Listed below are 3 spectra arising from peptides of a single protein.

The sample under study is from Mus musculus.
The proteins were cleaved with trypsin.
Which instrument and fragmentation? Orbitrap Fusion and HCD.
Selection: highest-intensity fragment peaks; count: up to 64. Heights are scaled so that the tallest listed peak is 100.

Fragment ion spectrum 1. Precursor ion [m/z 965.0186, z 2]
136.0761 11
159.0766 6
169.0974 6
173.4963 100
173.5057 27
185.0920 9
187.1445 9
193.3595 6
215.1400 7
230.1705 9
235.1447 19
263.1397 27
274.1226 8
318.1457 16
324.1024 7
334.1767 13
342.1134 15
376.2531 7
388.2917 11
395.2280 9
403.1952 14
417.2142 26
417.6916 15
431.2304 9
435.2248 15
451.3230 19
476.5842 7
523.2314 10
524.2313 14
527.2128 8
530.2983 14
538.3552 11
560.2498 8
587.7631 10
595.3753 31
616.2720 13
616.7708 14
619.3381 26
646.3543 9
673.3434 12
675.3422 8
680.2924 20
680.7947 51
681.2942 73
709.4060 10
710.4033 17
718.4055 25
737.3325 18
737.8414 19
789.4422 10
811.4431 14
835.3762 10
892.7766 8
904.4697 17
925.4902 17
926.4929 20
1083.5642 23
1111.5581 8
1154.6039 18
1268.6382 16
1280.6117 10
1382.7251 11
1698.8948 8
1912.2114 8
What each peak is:
- immonium Y, 136.0761
- a2, 235.1447
- b2, 263.1397
- b3, 334.1767
- b4-H2O, 417.2142
- b4, 435.2248
- y1, 451.3230
- b5-H2O, 530.2983
- y2, 538.3552
- y3, 595.3753
- y4, 710.4033
- y5, 811.4431
- y6, 925.4902
- y8, 1083.5642
- y9, 1154.6039
- y10, 1268.6382
Candidate: VYATILNAGTNTDGSK[+304.2071] [0.99]

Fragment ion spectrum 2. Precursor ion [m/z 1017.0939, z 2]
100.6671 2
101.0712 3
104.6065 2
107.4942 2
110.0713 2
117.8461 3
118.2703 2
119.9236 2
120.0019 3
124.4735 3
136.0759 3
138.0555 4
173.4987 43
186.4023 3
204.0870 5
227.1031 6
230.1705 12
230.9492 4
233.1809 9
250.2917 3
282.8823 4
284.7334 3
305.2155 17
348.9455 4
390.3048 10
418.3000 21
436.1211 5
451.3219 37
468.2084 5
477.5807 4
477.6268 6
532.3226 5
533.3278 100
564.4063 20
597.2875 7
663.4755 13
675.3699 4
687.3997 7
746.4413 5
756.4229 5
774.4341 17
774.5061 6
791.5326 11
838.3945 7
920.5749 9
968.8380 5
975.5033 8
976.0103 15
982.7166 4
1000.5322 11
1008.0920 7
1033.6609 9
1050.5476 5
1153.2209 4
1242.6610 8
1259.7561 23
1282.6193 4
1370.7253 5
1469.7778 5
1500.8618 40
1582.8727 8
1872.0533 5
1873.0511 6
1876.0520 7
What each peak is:
- immonium Q, 101.0712
- internal PE, 227.1031
- intact tag, 305.2155
- a1, 390.3048
- b1, 418.3000
- y1, 451.3219
- internal PGSPE, 468.2084
- b2, 533.3278
- y2, 564.4063
- internal PELQ[+0.9840]Q, 597.2875
- y3, 663.4755
- b4, 687.3997
- a5, 746.4413
- b5-H2O, 756.4229
- b5, 774.4341
- y4-NH3, 774.5061
- y4, 791.5326
- y5, 920.5749
- b7, 1000.5322
- precursor-H2O²⁺, 1008.0920
- y6, 1033.6609
- b9, 1242.6610
- y8, 1259.7561
- b10, 1370.7253
- b11, 1469.7778
- y11, 1500.8618
- b12, 1582.8727
Candidate: [+304.2071]-LDPGSPELQ[+0.9840]QVLK[+304.2071] [0.99]

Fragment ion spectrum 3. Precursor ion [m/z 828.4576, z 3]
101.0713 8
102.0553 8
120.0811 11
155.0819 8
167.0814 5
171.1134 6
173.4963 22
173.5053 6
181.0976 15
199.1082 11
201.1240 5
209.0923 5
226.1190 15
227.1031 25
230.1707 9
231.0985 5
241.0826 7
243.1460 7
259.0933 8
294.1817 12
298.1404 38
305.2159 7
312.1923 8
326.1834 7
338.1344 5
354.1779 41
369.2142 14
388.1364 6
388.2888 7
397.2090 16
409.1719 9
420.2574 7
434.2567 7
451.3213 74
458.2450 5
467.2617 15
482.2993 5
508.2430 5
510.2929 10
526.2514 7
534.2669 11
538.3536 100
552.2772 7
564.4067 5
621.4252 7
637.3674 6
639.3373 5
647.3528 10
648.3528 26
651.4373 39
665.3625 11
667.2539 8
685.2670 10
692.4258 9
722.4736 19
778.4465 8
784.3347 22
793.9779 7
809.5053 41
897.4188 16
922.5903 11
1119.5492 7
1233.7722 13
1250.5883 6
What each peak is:
- immonium Q, 101.0713
- a1, 102.0553
- internal PG, 155.0819
- internal AV, 171.1134
- internal PT-H2O, 181.0976
- internal PT, 199.1082
- internal IS, 201.1240
- internal EP-H2O, 209.0923
- internal QP, 226.1190
- internal EP, 227.1031
- a2, 231.0985
- b2-H2O, 241.0826
- b2, 259.0933
- internal PTL-H2O, 294.1817
- internal PEA, 298.1404
- intact tag, 305.2159
- internal PTL, 312.1923
- internal PGAQ, 354.1779
- b3, 388.1364
- internal PEAV, 397.2090
- y1, 451.3213
- internal PEAVL, 510.2929
- y2, 538.3536
- internal PGAQPT, 552.2772
- y3, 651.4373
- b6-H2O, 667.2539
- b6, 685.2670
- y4, 722.4736
- b7, 784.3347
- y13²⁺, 793.9779
- y5, 809.5053
- b8, 897.4188
- y6, 922.5903
- y9, 1233.7722
- b12, 1250.5883
Candidate: EEEPEAVLPGAQPTLISAISK[+304.2071] [0.99]

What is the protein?
Fatty acid synthase (Fasn, P19096).